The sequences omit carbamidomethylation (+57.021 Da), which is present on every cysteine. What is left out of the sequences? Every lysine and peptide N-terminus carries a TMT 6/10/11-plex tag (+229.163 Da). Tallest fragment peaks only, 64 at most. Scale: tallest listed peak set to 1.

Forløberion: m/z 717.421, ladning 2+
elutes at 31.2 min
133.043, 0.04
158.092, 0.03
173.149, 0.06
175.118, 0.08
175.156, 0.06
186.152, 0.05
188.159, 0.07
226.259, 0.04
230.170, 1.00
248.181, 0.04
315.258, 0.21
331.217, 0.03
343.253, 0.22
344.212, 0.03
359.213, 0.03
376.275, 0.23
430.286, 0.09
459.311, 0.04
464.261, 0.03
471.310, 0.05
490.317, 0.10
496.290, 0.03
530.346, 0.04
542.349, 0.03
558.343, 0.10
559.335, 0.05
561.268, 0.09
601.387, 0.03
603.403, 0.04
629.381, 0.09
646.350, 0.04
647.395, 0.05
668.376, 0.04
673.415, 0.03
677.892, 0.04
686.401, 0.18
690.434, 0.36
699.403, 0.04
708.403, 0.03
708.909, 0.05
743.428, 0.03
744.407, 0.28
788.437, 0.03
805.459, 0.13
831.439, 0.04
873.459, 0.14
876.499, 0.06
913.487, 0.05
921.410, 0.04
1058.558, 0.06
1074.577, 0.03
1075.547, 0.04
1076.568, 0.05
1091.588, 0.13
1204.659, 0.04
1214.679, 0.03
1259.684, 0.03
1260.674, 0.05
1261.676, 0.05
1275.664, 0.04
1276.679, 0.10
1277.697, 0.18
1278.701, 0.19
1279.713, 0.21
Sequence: LQASN[Deamidated]VTNK, probability 0.99
Modifications: deamidation on N5 | Calculated monoisotopic mass: 1432.8291 Da | Explained intensity: 51% | Cleavages seen: 7 of 8 | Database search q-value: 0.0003 | Neutral mass: 1432.827 Da
Matched peaks: 230.170 whole tag, 315.258 a1+, 343.253 b1+, 376.275 y1+, 471.310 b2+, 490.317 y2+, 542.349 b3+, 601.387 a4+, 629.381 b4+, 690.434 y4+, 708.909 p-NH3++, 744.407 b5+, 788.437 y5-NH3+, 805.459 y5+, 1058.558 b8+, 1091.588 y8+

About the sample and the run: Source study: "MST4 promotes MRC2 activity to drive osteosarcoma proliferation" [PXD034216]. organism=Homo sapiens. The sample: strain: SaOS-2; material: osteosarcoma cells; tmt mix: MST4 overexpression and empty vector control, three replicates each. Digestion enzyme: trypsin. Fragmentation: HCD; instrument: Orbitrap Fusion.